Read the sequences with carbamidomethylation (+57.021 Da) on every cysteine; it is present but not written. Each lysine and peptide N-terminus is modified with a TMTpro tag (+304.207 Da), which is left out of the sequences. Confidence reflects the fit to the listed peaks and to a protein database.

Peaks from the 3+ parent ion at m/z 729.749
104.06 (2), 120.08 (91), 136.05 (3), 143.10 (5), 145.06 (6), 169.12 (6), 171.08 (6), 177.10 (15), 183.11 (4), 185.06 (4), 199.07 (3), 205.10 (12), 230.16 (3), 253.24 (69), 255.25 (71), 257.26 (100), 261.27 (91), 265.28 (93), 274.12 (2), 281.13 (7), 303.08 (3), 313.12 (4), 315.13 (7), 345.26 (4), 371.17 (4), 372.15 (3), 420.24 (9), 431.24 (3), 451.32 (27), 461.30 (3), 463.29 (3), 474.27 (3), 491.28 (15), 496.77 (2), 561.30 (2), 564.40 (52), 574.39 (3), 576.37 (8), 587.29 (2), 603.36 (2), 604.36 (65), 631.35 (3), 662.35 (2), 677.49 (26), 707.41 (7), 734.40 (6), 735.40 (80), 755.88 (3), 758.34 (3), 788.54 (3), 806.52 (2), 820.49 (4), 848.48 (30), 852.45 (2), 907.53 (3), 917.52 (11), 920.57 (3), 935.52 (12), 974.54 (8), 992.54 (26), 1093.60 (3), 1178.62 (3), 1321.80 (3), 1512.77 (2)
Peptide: DALMLSGFGANEILK [99%]
Modifications: only the fixed ones | Molecular formula: C86[13C]14H165N19[15N]4O28S | Explained intensity: 48% | Bonds covered: 12 of 14 | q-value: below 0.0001
Fragment annotation: immonium F 120.08 | b4 735.40 | b3 604.36 | y2 564.40 | b5 848.48 | y1 451.32 | b7 992.54 | y3 677.49 | GF-CO internal 177.10 | b2 491.28 | b6 935.52 | GF internal 205.10 | b6-H2O 917.52 | b1 420.24 | a3 576.37 | a4 707.41 | a5 820.49 | y5 920.57 | a2 463.29 | b9-H2O 1178.62 | GANE internal 372.15 | y4 806.52 | immonium M 104.06

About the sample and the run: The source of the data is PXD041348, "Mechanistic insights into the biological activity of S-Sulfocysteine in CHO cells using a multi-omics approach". The sample is from Cricetulus griseus. Conditions of this sample: run type: fraction series; strain: CHO-K1 GS; material: cells; extract: tryptic peptides, high pH reversed-phase fraction; fraction: fraction 3. Digested with trypsin. MS instrument: timsTOF Pro.